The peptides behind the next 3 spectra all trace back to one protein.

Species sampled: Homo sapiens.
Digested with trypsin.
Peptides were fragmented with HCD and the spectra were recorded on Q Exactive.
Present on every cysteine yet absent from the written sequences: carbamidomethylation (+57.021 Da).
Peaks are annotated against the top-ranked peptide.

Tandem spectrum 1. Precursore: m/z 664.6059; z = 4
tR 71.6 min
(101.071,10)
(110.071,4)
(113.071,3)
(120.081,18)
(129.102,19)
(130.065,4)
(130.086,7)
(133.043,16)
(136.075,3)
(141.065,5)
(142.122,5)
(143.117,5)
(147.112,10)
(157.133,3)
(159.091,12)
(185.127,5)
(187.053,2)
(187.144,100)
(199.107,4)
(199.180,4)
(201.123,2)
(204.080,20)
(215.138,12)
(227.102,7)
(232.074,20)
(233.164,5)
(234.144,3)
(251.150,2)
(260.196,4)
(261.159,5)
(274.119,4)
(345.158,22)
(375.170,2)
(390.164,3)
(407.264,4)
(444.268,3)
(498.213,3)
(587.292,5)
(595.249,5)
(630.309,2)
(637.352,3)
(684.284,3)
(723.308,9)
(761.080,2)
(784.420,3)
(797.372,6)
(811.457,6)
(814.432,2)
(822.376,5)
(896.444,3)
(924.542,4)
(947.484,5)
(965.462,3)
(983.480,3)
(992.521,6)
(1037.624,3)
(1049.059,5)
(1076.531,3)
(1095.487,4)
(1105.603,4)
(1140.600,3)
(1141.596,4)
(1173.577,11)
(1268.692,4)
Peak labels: 120.08: imm F; 129.10: y1-H2O; 130.09: y1-NH3; 133.04: imm C(cam); 136.08: imm Y; 147.11: y1; 157.13: int(AL-CO); 185.13: int(AL); 187.14: a2; 199.11: int(PE-CO); 204.08: int(CA-CO); 215.14: b2; 227.10: int(PE); 232.07: int(CA); 233.16: int(FL-CO); 260.20: y2; 261.16: int(FL); 274.12: int(IC); 345.16: int(ICA); 375.17: b3; 390.16: int(PEY); 407.26: y3; 587.29: y9++; 637.35: y5; 761.08: y19+++; 784.42: y6; 814.43: y20+++; 947.48: y7; 992.52: y16++; 1049.06: y17++; 1076.53: y8; 1105.60: y18++; 1173.58: y9
Peptide call: TICALICGRPIVKPEYFTEFLK
Estimated probability: 99%

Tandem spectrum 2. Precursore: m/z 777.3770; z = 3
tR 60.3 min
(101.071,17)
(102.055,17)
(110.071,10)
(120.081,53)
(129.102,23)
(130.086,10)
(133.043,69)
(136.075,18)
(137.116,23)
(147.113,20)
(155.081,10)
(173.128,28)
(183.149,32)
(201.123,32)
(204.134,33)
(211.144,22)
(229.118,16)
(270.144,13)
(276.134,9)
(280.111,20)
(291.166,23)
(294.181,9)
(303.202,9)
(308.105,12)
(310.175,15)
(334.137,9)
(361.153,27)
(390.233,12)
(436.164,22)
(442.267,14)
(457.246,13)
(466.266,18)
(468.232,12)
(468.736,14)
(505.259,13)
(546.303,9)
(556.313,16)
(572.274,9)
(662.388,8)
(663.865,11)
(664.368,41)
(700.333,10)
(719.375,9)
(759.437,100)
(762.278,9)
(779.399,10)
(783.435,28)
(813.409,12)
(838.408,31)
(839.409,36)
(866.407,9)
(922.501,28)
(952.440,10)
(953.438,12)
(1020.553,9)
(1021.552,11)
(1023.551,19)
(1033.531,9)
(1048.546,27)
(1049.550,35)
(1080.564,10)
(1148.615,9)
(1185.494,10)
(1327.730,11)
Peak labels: 102.06: imm E; 120.08: imm F; 129.10: y1-H2O; 130.09: y1-NH3; 133.04: imm C(cam); 136.08: imm Y; 147.11: y1; 204.13: y2; 291.17: y3; 361.15: int(SCL); 390.23: y4; 468.23: b7++; 468.74: b7++ isotope; 505.26: y5; 546.30: b4; 838.41: b6; 952.44: y9; 953.44: y9 isotope; 1020.55: a8; 1021.55: a8 isotope; 1048.55: b8; 1049.55: b8 isotope
Peptide call: FRIEYEPLVACSSCLDVSGK
Estimated probability: 99%

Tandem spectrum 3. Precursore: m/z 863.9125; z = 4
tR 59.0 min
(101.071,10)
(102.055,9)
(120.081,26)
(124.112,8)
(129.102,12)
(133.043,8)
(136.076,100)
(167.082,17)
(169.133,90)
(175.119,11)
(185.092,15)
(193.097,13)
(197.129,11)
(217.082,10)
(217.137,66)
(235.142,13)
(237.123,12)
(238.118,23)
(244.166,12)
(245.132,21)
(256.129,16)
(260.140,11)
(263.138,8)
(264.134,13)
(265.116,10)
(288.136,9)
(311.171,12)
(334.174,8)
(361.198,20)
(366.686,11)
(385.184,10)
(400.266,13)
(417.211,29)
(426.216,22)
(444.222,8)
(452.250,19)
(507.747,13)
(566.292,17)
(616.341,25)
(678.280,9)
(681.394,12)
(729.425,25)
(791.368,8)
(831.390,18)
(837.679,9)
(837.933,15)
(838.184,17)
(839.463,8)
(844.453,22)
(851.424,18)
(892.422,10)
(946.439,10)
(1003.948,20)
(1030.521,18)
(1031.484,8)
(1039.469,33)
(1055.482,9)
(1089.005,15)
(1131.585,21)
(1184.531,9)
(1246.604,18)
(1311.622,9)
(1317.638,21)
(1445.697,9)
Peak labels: 101.07: imm Q; 102.06: imm E; 129.10: y1-H2O; 136.08: imm Y; 167.08: int(PS-H2O); 169.13: int(PV-CO); 185.09: int(PS); 197.13: int(PV); 217.08: int(DT); 217.14: a2; 235.14: int(YV-CO); 237.12: int(TY-CO); 238.12: int(PSA-H2O); 244.17: y2; 245.13: b2; 256.13: int(PSA); 260.14: int(TW-CO); 263.14: int(YV); 265.12: int(TY); 288.14: int(TW); 311.17: int(PVN); 334.17: int(YVA); 400.27: y3; 452.25: int(PSAPV); 566.29: y9++; 616.34: y5; 729.43: y6; 831.39: y14++; 844.45: y7; 946.44: y16++; 1003.95: y17++; 1030.52: y8; 1039.47: y18++; 1089.01: y19++; 1131.59: y9; 1246.60: y10; 1317.64: y11; 1445.70: y12
Peptide call: LMPSAPVNTTTYVADTESEQADTWDLSERPK
Estimated probability: 99%

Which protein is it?
Nibrin (NBN, O60934).

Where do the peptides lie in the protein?
FRIEYEPLVACSSCLDVSGK (106-125), TICALICGRPIVKPEYFTEFLK (161-182), LMPSAPVNTTTYVADTESEQADTWDLSERPK (352-382).

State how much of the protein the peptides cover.
10% (73 of 754 residues).